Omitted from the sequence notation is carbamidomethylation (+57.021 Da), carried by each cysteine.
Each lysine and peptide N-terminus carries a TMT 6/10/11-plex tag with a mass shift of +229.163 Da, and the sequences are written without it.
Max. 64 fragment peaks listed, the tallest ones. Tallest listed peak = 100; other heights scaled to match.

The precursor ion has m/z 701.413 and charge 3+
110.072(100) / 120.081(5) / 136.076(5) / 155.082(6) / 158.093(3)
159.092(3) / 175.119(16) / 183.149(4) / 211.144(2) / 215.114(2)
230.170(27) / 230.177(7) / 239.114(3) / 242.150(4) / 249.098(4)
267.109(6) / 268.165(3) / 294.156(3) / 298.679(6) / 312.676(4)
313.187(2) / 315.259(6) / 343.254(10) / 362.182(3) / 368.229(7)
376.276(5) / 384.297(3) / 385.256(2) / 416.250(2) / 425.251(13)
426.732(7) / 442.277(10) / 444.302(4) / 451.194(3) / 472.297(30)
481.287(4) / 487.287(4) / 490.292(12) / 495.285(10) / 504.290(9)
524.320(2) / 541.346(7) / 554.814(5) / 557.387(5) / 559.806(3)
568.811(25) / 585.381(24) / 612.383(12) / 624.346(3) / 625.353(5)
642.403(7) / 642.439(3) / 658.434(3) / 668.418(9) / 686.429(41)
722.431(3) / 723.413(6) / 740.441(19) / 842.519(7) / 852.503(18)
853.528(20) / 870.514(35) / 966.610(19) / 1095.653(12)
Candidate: IEITPSHELIQAVGPLR (0.99)
Modifications: only the fixed ones | Theoretical neutral mass: 2101.2098 Da | Share of listed intensity explained: 85% | Bonds covered: 14 of 16 | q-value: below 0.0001 | Source protein: Nuclear factor of activated T-cells, cytoplasmic 2 (NFATC2, Q13469) | Taxon: Homo sapiens | Precursor neutral mass: 2101.217 Da | Residues whose order the peaks leave open: P5-S6, P15-L16
Assignments:
m/z 110.072: imm(H)
m/z 155.082: GP internal
m/z 158.093: y1-NH3
m/z 175.119: y1
m/z 183.149: PL-CO internal
m/z 211.144: PL internal
m/z 230.170: tag ion
m/z 239.114: HE-CO internal
m/z 242.150: IQ internal
m/z 249.098: HE-H2O internal
m/z 267.109: HE internal
m/z 268.165: GPL internal
m/z 313.187: IQA internal
m/z 315.259: a1
m/z 343.254: b1
m/z 368.229: y3-NH3
m/z 385.256: y3
m/z 425.251: y4-NH3
m/z 442.277: y4
m/z 444.302: a2
m/z 451.194: PSHE internal
m/z 472.297: b2
m/z 495.285: b7-H2O++
m/z 504.290: b7++
m/z 524.320: y5-NH3
m/z 541.346: y5
m/z 557.387: a3
m/z 559.806: b8-H2O++
m/z 568.811: b8++
m/z 585.381: b3
m/z 612.383: y6
m/z 625.353: b9++
m/z 658.434: a4
m/z 668.418: b4-H2O
m/z 686.429: b4
m/z 723.413: y7-NH3
m/z 740.441: y7
m/z 842.519: a6
m/z 852.503: b6-H2O
m/z 853.528: y8
m/z 870.514: b6
m/z 966.610: y9
m/z 1095.653: y10

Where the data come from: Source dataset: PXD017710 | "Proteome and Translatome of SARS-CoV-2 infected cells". This sample is of Homo sapiens origin. Methanol/chloroform precipitation, urea lysis, LysC/trypsin digestion, C18 SepPak desalting, TMT labelling, pooling, high-pH reversed-phase fractionation (8 fractions); Q Exactive HF. Proteins were proteolysed with trypsin. Fragmentation by HCD; spectra measured on Q Exactive HF.